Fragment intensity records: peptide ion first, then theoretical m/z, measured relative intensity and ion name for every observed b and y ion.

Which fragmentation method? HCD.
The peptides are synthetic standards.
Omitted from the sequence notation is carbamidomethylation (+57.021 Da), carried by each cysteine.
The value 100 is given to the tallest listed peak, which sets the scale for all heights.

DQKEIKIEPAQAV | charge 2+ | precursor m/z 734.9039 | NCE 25
Masse 676.364, Int. 100 [b12(2+)];
Masse 640.846, Int. 87 [b11(2+)];
Masse 485.272, Int. 66 [y5];
Masse 855.493, Int. 57 [y8];
Masse 614.314, Int. 55 [y6];
Masse 984.536, Int. 55 [b8];
Masse 677.390, Int. 43 [y12(2+)];
Masse 613.361, Int. 31 [y11(2+)];
Masse 244.093, Int. 30 [b2];
Masse 1097.620, Int. 26 [y10];
Masse 501.230, Int. 25 [b4];
Masse 1152.626, Int. 18 [b10];
Masse 189.123, Int. 17 [y2];
Masse 968.578, Int. 17 [y9];
Masse 317.182, Int. 14 [y3];
Masse 372.188, Int. 10 [b3];
Masse 576.817, Int. 10 [b10(2+)];
Masse 742.409, Int. 10 [b6];
Masse 1225.715, Int. 10 [y11];
Masse 1280.684, Int. 8 [b11];
Masse 118.086, Int. 5 [y1];
Masse 727.398, Int. 5 [y7];
Masse 492.772, Int. 2 [b8(2+)];
Masse 1081.589, Int. 2 [b9]

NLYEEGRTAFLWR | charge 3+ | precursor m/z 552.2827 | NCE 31
Masse 714.357, Int. 100 [y11(2+)];
Masse 632.825, Int. 32 [y10(2+)];
Masse 568.304, Int. 14 [y9(2+)];
Masse 503.783, Int. 11 [y8(2+)];
Masse 228.134, Int. 7 [b2];
Masse 770.899, Int. 7 [y12(2+)];
Masse 175.119, Int. 4 [y1];
Masse 391.198, Int. 2 [b3];
Masse 621.351, Int. 2 [y4];
Masse 793.436, Int. 2 [y6];
Masse 361.198, Int. 1 [y2];
Masse 474.282, Int. 1 [y3]

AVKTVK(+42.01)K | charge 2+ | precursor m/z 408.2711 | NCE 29
Masse 645.429, Int. 100 [y5];
Masse 517.334, Int. 97 [y4];
Masse 323.218, Int. 76 [y5(2+)];
Masse 317.218, Int. 54 [y2];
Masse 147.113, Int. 31 [y1];
Masse 171.113, Int. 30 [b2];
Masse 372.753, Int. 24 [y6(2+)];
Masse 416.287, Int. 22 [y3];
Masse 499.324, Int. 18 [b5];
Masse 299.208, Int. 11 [b3];
Masse 400.255, Int. 4 [b4];
Masse 669.429, Int. 4 [b6]

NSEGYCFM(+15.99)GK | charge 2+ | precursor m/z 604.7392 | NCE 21
Masse 878.354, Int. 100 [y7];
Masse 202.082, Int. 63 [b2];
Masse 1007.396, Int. 53 [y8];
Masse 658.269, Int. 43 [y5];
Masse 331.125, Int. 29 [b3];
Masse 547.718, Int. 29 [y9(2+)];
Masse 821.332, Int. 20 [y6];
Masse 498.238, Int. 17 [y4];
Masse 504.202, Int. 16 [y8(2+)];
Masse 204.134, Int. 14 [y2];
Masse 388.146, Int. 11 [b4];
Masse 551.210, Int. 9 [b5];
Masse 351.170, Int. 8 [y3];
Masse 1005.344, Int. 4 [b8];
Masse 711.240, Int. 3 [b6];
Masse 858.309, Int. 3 [b7];
Masse 1094.428, Int. 3 [y9];
Masse 147.113, Int. 2 [y1];
Masse 439.680, Int. 2 [y7(2+)];
Masse 1062.366, Int. 2 [b9]

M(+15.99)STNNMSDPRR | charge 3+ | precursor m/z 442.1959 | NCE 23
Masse 214.640, Int. 100 [y3(2+)];
Masse 545.757, Int. 35 [y9(2+)];
Masse 589.273, Int. 24 [y10(2+)];
Masse 495.233, Int. 13 [y8(2+)];
Masse 428.273, Int. 8 [y3];
Masse 235.075, Int. 7 [b2];
Masse 381.190, Int. 7 [y6(2+)];
Masse 438.211, Int. 6 [y7(2+)];
Masse 315.670, Int. 5 [y5(2+)];
Masse 897.308, Int. 4 [b8];
Masse 175.119, Int. 2 [y1]

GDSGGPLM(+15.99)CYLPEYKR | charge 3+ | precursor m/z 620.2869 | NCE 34
Masse 692.373, Int. 100 [y5];
Masse 346.690, Int. 22 [y5(2+)];
Masse 805.457, Int. 21 [y6];
Masse 1128.551, Int. 20 [y8];
Masse 175.119, Int. 19 [y1];
Masse 743.365, Int. 15 [y11(2+)];
Masse 466.277, Int. 13 [y3];
Masse 968.520, Int. 13 [y7];
Masse 173.056, Int. 12 [b2];
Masse 638.297, Int. 10 [y9(2+)];
Masse 595.320, Int. 8 [y4];
Masse 771.876, Int. 7 [y12(2+)];
Masse 800.387, Int. 6 [y13(2+)];
Masse 260.088, Int. 5 [b3];
Masse 694.839, Int. 5 [y10(2+)];
Masse 303.214, Int. 4 [y2];
Masse 403.232, Int. 3 [y6(2+)];
Masse 564.779, Int. 3 [y8(2+)];
Masse 843.903, Int. 3 [y14(2+)];
Masse 1275.586, Int. 3 [y9];
Masse 374.131, Int. 2 [b5];
Masse 233.642, Int. 1 [y3(2+)];
Masse 317.109, Int. 1 [b4]

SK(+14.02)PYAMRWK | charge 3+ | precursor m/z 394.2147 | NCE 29
Masse 691.371, Int. 100 [y5];
Masse 476.247, Int. 91 [y7(2+)];
Masse 854.434, Int. 82 [y6];
Masse 620.334, Int. 66 [y4];
Masse 230.150, Int. 41 [b2];
Masse 490.266, Int. 38 [b4];
Masse 424.726, Int. 33 [b7(2+)];
Masse 489.293, Int. 28 [y3];
Masse 147.113, Int. 17 [y1];
Masse 561.303, Int. 14 [b5];
Masse 427.721, Int. 10 [y6(2+)];
Masse 327.203, Int. 5 [b3];
Masse 333.192, Int. 5 [y2];
Masse 517.766, Int. 5 [b8(2+)];
Masse 310.671, Int. 4 [y4(2+)];
Masse 346.189, Int. 4 [y5(2+)]

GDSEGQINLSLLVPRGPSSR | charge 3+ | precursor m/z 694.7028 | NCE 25
Masse 847.489, Int. 100 [y16(2+)];
Masse 698.407, Int. 86 [y13(2+)];
Masse 754.949, Int. 75 [y14(2+)];
Masse 818.978, Int. 25 [y15(2+)];
Masse 584.844, Int. 20 [y11(2+)];
Masse 641.385, Int. 16 [y12(2+)];
Masse 428.243, Int. 14 [y8(2+)];
Masse 912.010, Int. 12 [y17(2+)];
Masse 378.709, Int. 10 [y7(2+)];
Masse 389.130, Int. 10 [b4];
Masse 574.210, Int. 8 [b6];
Masse 687.294, Int. 8 [b7];
Masse 260.088, Int. 6 [b3];
Masse 541.327, Int. 6 [y10(2+)];
Masse 955.526, Int. 6 [y18(2+)];
Masse 173.056, Int. 4 [b2];
Masse 446.152, Int. 4 [b5];
Masse 484.785, Int. 4 [y9(2+)];
Masse 867.463, Int. 4 [b17(2+)]

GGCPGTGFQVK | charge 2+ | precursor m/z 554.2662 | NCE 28
Masse 833.452, Int. 100 [y8];
Masse 275.081, Int. 40 [b3];
Masse 417.229, Int. 30 [y8(2+)];
Masse 497.245, Int. 15 [y9(2+)];
Masse 736.399, Int. 10 [y7];
Masse 578.330, Int. 6 [y5];
Masse 115.050, Int. 5 [b2];
Masse 679.377, Int. 4 [y6];
Masse 147.113, Int. 2 [y1];
Masse 246.181, Int. 2 [y2];
Masse 374.240, Int. 2 [y3];
Masse 521.308, Int. 1 [y4]